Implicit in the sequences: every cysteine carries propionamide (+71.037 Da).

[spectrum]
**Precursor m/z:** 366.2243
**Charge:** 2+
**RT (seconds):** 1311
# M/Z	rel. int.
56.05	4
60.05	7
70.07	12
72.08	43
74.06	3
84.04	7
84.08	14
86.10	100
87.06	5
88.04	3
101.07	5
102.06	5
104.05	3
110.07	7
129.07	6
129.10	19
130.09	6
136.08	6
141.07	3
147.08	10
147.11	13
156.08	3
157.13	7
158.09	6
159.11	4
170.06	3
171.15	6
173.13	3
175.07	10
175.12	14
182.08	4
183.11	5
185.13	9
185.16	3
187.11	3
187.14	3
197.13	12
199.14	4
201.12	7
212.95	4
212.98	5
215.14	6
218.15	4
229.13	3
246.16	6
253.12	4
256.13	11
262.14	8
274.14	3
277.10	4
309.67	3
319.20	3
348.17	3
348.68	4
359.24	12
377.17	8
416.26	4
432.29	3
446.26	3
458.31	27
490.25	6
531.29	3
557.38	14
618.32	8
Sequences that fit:
* SSVVIAR | secure, 98%
Modified residues: none; Formula: C31H58N10O10; Monoisotopic mass: 730.4337 Da; Share of listed intensity explained: 55%; Bond coverage: 5 of 6; Precursor neutral mass: 730.434 Da
Peak identities:
- 175.12: y1
- 246.16: y2
- 359.24: y3
- 458.31: y4
- 557.38: y5
- 175.07: b2
- 274.14: b3
- 158.09: y1-NH3
- 229.13: y2-NH3
- 256.13: b3-H2O
- 60.05: a1
- 147.08: a2
- 157.13: internal IA-CO
- 159.11: internal SV-CO
- 171.15: internal VV-CO
- 185.13: internal IA
- 187.11: internal SV
- 199.14: internal VV
- 72.08: imm. V
- 86.10: imm. L/I

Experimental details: Organism: Bos taurus. Experimental condition: strain: German Holstein; material: kidney cortex and medulla; medium: total mixed ration, 15% crude protein. Protease for the digest: trypsin. Instrument | Q Exactive HF.